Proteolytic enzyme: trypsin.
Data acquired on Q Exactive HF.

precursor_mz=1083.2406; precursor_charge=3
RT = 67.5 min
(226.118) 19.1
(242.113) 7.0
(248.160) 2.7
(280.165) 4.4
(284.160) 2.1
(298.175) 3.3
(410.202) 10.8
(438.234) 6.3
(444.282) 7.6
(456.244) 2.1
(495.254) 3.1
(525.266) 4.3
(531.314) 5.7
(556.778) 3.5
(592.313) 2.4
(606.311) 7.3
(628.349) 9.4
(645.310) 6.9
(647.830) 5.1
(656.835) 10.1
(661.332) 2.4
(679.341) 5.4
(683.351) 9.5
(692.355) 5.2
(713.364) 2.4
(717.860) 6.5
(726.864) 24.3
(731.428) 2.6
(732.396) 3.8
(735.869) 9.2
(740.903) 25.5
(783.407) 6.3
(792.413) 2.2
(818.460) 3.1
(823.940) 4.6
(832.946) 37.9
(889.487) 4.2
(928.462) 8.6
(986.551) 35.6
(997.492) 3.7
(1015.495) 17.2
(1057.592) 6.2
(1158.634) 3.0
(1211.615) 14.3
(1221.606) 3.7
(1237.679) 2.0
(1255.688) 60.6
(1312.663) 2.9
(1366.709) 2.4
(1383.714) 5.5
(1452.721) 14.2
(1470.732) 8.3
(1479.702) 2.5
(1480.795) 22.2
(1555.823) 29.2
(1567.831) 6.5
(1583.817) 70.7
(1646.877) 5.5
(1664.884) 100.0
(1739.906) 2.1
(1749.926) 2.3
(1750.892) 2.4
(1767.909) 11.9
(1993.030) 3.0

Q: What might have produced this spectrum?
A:
1) GGSTWRPSVSPVTASIPSPQPTAPASSISPVTK, probability 0.99

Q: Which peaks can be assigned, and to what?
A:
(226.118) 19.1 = int(PQ)
(242.113) 7.0 = unassigned
(248.160) 2.7 = y_2
(280.165) 4.4 = int(PVT-H2O)
(284.160) 2.1 = int(PSV)
(298.175) 3.3 = int(PVT)
(410.202) 10.8 = int(PSPQ)
(438.234) 6.3 = int(PTAPA)
(444.282) 7.6 = y_4
(456.244) 2.1 = int(PVTAS)
(495.254) 3.1 = int(PQPTA)
(525.266) 4.3 = int(PTAPAS)
(531.314) 5.7 = y_5
(556.778) 3.5 = b_11++
(592.313) 2.4 = int(PQPTAP)
(606.311) 7.3 = b_12++
(628.349) 9.4 = y_13++
(645.310) 6.9 = b_6
(647.830) 5.1 = b_13-H2O++
(656.835) 10.1 = b_13++
(661.332) 2.4 = unassigned
(679.341) 5.4 = unassigned
(683.351) 9.5 = b_14-H2O++
(692.355) 5.2 = b_14++
(713.364) 2.4 = unassigned
(717.860) 6.5 = unassigned
(726.864) 24.3 = b_15-H2O++
(731.428) 2.6 = y_7
(732.396) 3.8 = y_15-NH3++
(735.869) 9.2 = b_15++
(740.903) 25.5 = y_15++
(783.407) 6.3 = b_16-H2O++
(792.413) 2.2 = b_16++
(818.460) 3.1 = y_8
(823.940) 4.6 = y_17-H2O++
(832.946) 37.9 = y_17++
(889.487) 4.2 = unassigned
(928.462) 8.6 = b_9
(986.551) 35.6 = y_10
(997.492) 3.7 = b_10-H2O
(1015.495) 17.2 = b_10
(1057.592) 6.2 = y_11
(1158.634) 3.0 = y_12
(1211.615) 14.3 = b_12
(1221.606) 3.7 = unassigned
(1237.679) 2.0 = y_13-H2O
(1255.688) 60.6 = y_13
(1312.663) 2.9 = b_13
(1366.709) 2.4 = y_14-NH3
(1383.714) 5.5 = unassigned
(1452.721) 14.2 = b_15-H2O
(1470.732) 8.3 = b_15
(1479.702) 2.5 = unassigned
(1480.795) 22.2 = y_15
(1555.823) 29.2 = a_16
(1567.831) 6.5 = y_16
(1583.817) 70.7 = b_16
(1646.877) 5.5 = y_17-H2O
(1664.884) 100.0 = y_17
(1739.906) 2.1 = a_18
(1749.926) 2.3 = unassigned
(1750.892) 2.4 = unassigned
(1767.909) 11.9 = b_18
(1993.030) 3.0 = unassigned

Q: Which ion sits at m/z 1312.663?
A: What appears at m/z 1312.663 is b_13, namely the first 13 residues (GGSTWRPSVSPVT), charge 1+.

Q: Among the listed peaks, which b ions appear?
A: b6, b9, b10, b11, b12, b13, b14, b15, b16 and b18.

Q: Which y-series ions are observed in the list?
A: y2, y4, y5, y7, y8, y10, y11, y12, y13, y15, y16 and y17.